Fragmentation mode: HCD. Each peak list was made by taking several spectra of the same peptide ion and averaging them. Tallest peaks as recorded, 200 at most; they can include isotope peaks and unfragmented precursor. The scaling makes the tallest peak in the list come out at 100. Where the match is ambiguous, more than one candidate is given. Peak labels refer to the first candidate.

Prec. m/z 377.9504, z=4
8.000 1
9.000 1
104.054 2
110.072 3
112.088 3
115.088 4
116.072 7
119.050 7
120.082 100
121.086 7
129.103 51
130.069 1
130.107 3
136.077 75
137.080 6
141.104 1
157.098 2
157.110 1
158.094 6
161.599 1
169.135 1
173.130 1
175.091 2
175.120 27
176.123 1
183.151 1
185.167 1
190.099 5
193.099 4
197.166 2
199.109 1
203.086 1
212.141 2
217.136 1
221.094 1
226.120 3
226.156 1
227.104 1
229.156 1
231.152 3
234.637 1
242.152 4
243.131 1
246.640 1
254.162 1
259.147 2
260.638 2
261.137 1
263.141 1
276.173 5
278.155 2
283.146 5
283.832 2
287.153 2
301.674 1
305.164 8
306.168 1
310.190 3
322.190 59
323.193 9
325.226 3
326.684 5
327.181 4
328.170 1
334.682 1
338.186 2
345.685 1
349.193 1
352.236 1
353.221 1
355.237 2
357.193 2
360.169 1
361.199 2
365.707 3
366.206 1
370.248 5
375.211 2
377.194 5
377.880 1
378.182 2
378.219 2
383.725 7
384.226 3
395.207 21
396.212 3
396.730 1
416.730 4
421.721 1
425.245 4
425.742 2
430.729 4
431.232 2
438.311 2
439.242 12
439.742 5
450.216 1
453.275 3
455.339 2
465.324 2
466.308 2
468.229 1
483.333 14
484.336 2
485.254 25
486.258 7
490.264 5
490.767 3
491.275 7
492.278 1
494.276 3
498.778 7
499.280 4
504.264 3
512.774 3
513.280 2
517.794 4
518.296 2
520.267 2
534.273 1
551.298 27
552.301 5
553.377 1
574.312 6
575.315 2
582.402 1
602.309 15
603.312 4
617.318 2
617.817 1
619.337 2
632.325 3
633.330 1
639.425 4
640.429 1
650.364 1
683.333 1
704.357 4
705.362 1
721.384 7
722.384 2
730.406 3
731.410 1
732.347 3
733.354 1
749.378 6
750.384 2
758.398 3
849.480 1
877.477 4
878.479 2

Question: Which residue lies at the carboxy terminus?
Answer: Arginine, symbol R.

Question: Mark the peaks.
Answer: 112.088 [imm. R-NH3] | 120.082 [imm. F] | 121.086 [imm. F isotope] | 136.077 [imm. Y] | 137.080 [imm. Y isotope] | 157.110 [y1-H2O] | 158.094 [y1-NH3] | 161.599 [y2++] | 175.120 [y1] | 176.123 [y1 isotope] | 193.099 [int(GY-CO)] | 221.094 [int(GY)] | 226.120 [int(PQ)] | 243.131 [y3++] | 254.162 [int(RP)] | 259.147 [b2-NH3] | 276.173 [b2] | 305.164 [y2-NH3] | 306.168 [y2-NH3 isotope] | 322.190 [y2] | 323.193 [y2 isotope] | 326.684 [b5++] | 327.181 [b5++ isotope] | 349.193 [int(KGY)] | 375.211 [b6++] | 377.194 [int(GYR)] | 430.729 [b7-NH3++] | 431.232 [b7-NH3++ isotope] | 439.242 [b7++] | 439.742 [b7++ isotope] | 468.229 [y3-NH3] | 485.254 [y3] | 486.258 [y3 isotope] | 504.264 [b8-NH3++] | 512.774 [b8++] | 513.280 [b8++ isotope] | 617.318 [y9++] | 617.817 [y9++ isotope] | 632.325 [y4] | 633.330 [y4 isotope] | 683.333 [int(PQFYF)] | 849.480 [a7] | 877.477 [b7] | 878.479 [b7 isotope]

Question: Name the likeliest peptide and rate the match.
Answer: FKGYRPQFYFR [confident]

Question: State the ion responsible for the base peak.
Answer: That's imm. F at m/z 120.082, in other words the immonium ion of phenylalanine.

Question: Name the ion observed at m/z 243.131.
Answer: The peak at m/z 243.131 is the ion y3++, which here means the last 3 residues (YFR), charge 2+.

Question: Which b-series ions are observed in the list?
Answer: b2, b5, b6, b7 and b8.

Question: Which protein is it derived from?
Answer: Elongation factor Tu 2 (tufB, P0CE48), residues 324 to 334 (other genes whose proteins hold it: 1).